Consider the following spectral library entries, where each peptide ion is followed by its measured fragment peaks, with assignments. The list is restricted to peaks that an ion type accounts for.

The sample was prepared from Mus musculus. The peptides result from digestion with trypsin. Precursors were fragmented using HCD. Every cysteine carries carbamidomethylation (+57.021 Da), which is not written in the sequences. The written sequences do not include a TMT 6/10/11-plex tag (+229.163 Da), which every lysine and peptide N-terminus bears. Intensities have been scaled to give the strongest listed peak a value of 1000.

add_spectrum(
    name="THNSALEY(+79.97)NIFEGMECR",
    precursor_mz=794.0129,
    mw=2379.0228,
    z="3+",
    msms={102.055: (1000, "E immonium"), 175.118: (583, "y1"), 370.698: (491, "b5++"), 120.081: (483, "F immonium"), 928.357: (440, "y7"), 110.071: (437, "H immonium"), 361.691: (418, "b5-H2O++"), 652.252: (318, "y5"), 230.169: (288, "tag ion"), 335.178: (276, "b4++"), 216.041: (258, "Y(ph) immonium"), 291.662: (250, "b3++"), 740.384: (154, "b5"), 326.174: (148, "b4-H2O++"), 136.075: (123, "Y immonium"), 781.293: (123, "y6"), 613.273: (118, "b8++"), 335.148: (113, "y2"), 669.350: (102, "b4"), 582.316: (102, "b3"), 427.238: (94, "b6++")}
)
Estimated probability: 0.99

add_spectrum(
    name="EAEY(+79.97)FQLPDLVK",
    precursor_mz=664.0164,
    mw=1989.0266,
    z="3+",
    msms={120.081: (1000, "F immonium"), 376.274: (787, "y1"), 230.170: (681, "tag ion"), 216.041: (481, "Y(ph) immonium"), 802.323: (479, "b4"), 213.087: (455, "internal-PD"), 1077.445: (386, "b6"), 559.292: (386, "b3"), 475.342: (353, "y2"), 588.427: (340, "y3"), 800.509: (330, "y5"), 136.075: (250, "Y immonium"), 703.451: (229, "y4"), 949.388: (194, "b5"), 185.092: (193, "internal-PD-CO"), 326.169: (192, "internal-LPD"), 359.213: (126, "b1"), 102.055: (115, "E immonium"), 101.071: (107, "Q immonium"), 430.248: (105, "b2"), 1190.528: (56, "b7"), 531.297: (51, "a3"), 921.393: (50, "a5"), 211.144: (36, "internal-LP"), 276.133: (31, "internal-FQ")}
)
Estimated probability: 0.99

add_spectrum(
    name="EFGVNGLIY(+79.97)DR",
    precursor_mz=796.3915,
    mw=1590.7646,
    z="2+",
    msms={230.170: (1000, "tag ion"), 175.119: (907, "y1"), 359.212: (553, "b1"), 331.216: (318, "a1"), 120.081: (315, "F immonium"), 216.042: (315, "Y(ph) immonium"), 833.438: (300, "b6"), 563.303: (293, "b3"), 506.279: (210, "b2"), 946.520: (207, "b7"), 136.076: (207, "Y immonium"), 1233.565: (191, "y10"), 112.087: (180, "R-NH3 immonium"), 816.365: (164, "y6"), 662.370: (162, "b4"), 634.378: (148, "a4"), 158.092: (141, "y1-NH3"), 776.413: (132, "b5"), 1059.603: (116, "b8"), 533.174: (111, "y3"), 930.406: (93, "y7"), 918.522: (86, "a7"), 102.055: (84, "E immonium"), 516.148: (76, "y3-NH3"), 290.145: (74, "y2"), 478.285: (74, "a2"), 1086.491: (69, "y9"), 787.882: (65, "parent-NH3++"), 171.113: (65, "internal-GL"), 273.118: (62, "y2-NH3"), 357.120: (61, "internal-IY(+79.97)")}
)
Estimated probability: 0.99

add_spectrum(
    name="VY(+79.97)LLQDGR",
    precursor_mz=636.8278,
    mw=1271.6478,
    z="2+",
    msms={232.139: (1000, "y2"), 230.169: (303, "tag ion"), 685.350: (213, "b3"), 798.434: (195, "b4"), 1041.521: (171, "b6"), 175.118: (164, "y1"), 572.266: (141, "b2"), 329.237: (140, "b1"), 158.092: (137, "y1-NH3"), 216.041: (107, "Y(ph) immonium"), 657.353: (102, "a3"), 587.839: (102, "parent-H3PO4++"), 926.485: (99, "b5"), 627.820: (96, "parent-H2O++"), 301.243: (89, "a1"), 944.418: (88, "y7"), 136.075: (64, "Y immonium"), 215.113: (45, "y2-NH3"), 112.087: (37, "R-NH3 immonium"), 101.071: (33, "Q immonium"), 475.225: (30, "y4"), 347.167: (27, "y3"), 330.141: (27, "y3-NH3")}
)
Estimated probability: 0.99

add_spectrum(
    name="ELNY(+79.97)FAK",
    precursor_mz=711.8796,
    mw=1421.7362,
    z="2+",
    msms={230.170: (1000, "tag ion"), 120.081: (634, "F immonium"), 376.275: (574, "y1"), 136.076: (408, "Y immonium"), 359.212: (348, "b1"), 216.042: (257, "Y(ph) immonium"), 331.217: (167, "a1"), 586.340: (131, "b3"), 447.312: (120, "y2"), 594.381: (116, "y3"), 472.295: (60, "b2"), 102.055: (59, "E immonium"), 951.448: (47, "y5"), 1064.534: (41, "y6")}
)
Estimated probability: 0.99

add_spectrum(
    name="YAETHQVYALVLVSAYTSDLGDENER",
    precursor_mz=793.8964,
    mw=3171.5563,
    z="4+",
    msms={136.075: (1000, "Y immonium"), 646.825: (788, "b9++"), 703.367: (616, "b10++"), 102.055: (443, "E immonium"), 752.901: (315, "b11++"), 611.307: (296, "b8++"), 529.775: (266, "b7++"), 480.242: (234, "b6++"), 719.293: (152, "y6"), 110.071: (144, "H immonium"), 832.373: (121, "y7"), 1135.484: (114, "y10"), 101.071: (103, "Q immonium"), 547.247: (101, "y4"), 175.119: (97, "y1"), 230.169: (89, "tag ion"), 1034.433: (85, "y9"), 947.399: (83, "y8"), 286.138: (79, "internal-DLG")}
)
Estimated probability: 0.99